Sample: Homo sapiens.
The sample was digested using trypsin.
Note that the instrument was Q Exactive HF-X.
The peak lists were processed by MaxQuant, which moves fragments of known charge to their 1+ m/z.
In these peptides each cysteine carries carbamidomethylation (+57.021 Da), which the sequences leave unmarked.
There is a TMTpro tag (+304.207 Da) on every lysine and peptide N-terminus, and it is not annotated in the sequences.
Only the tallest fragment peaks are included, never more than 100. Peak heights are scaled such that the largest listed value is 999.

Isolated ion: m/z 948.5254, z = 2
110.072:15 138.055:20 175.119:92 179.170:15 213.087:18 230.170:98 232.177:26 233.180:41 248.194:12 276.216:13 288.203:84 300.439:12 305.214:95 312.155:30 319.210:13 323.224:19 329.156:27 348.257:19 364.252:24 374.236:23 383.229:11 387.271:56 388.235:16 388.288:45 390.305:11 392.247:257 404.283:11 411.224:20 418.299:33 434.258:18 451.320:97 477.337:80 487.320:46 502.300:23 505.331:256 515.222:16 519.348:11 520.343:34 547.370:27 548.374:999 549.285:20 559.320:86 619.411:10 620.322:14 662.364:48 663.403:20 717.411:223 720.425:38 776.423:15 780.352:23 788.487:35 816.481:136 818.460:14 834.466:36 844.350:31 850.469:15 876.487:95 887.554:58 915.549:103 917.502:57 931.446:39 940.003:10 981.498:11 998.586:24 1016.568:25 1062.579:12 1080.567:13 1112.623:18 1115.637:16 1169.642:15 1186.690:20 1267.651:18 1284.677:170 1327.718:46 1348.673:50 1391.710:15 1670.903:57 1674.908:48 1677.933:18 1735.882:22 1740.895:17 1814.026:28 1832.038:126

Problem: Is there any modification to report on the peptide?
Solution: Yes. Modification list: oxidation on M7.

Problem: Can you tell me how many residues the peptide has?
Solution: 12 amino acid residues.

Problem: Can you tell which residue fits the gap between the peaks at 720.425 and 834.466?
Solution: For a gap of 114.041, the match is asparagine (N), with residue mass 114.043.

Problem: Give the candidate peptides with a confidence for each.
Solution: {"SLPDVVM(ox)NGDPK": "99%"}

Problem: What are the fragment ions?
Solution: y2+ = 548.374, b1+ = 392.247, b2+ = 505.331, b4+ = 717.411, b10-CH4SO+ = 1284.677, b5+ = 816.481, b6+ = 915.549, y1+ = 451.320, intact tag = 305.214, a2+ = 477.337, a6+ = 887.554, y6-CH4SO+ = 917.502, b10+ = 1348.673, b2-H2O+ = 487.320, y10-CH4SO+ = 1327.718, y4+ = 720.425, y5+ = 834.466, a5+ = 788.487, int PDV = 312.155, y7-CH4SO+ = 1016.568, b7-CH4SO+ = 998.586, a1+ = 364.252, y3+ = 663.403, int PDVV = 411.224, b8-CH4SO+ = 1112.623, int PD = 213.087, y8-CH4SO+ = 1115.637, y10+ = 1391.710, y7+ = 1080.567, b7+ = 1062.579, y6+ = 981.498, prec-NH3++ = 940.003

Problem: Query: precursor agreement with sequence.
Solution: Against the calculated m/z of 948.5232, the error is +2.3 ppm.

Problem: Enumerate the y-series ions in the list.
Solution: y1, y2, y3, y4, y5, y6, y7 and y10.

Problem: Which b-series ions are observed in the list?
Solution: b1, b2, b4, b5, b6, b7 and b10.

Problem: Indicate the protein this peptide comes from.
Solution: Cysteine desulfurase (NFS1, Q9Y697), residues 336 to 347.